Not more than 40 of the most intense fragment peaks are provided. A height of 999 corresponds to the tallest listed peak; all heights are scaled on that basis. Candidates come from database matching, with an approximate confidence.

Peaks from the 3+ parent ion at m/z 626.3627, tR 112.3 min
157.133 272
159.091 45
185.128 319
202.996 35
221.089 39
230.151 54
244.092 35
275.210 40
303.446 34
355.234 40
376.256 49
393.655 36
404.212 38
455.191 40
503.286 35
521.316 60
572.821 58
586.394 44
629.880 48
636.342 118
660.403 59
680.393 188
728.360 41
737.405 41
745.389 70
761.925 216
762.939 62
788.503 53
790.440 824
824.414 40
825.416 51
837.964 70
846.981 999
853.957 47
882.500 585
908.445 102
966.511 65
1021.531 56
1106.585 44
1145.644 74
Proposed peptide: IALGYTLDEIKNAVTKK (99%)
Theoretical neutral mass: 1876.0670 Da; Explained intensity: 76%; Bonds covered: 11 of 16; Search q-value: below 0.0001; Measured neutral mass: 1876.066 Da
Fragment assignments: y2 = 275.210, y3 = 376.256, y6 = 660.403, y7 = 788.503, y10 = 1145.644, y11^2 = 629.880, y12^2 = 680.393, y13^2 = 761.925, y14^2 = 790.440, y15^2 = 846.981, y16^2 = 882.500, b2 = 185.128, b4 = 355.234, y15-H2O^2 = 837.964, a2 = 157.133, int TK = 230.151

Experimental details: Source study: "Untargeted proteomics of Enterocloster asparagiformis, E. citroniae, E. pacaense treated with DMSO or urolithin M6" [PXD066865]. Sample details: material: cell lysate; treatment: vehicle (DMSO); time: 4 h. Protein cleavage by trypsin. Acquisition instrument: Orbitrap Fusion.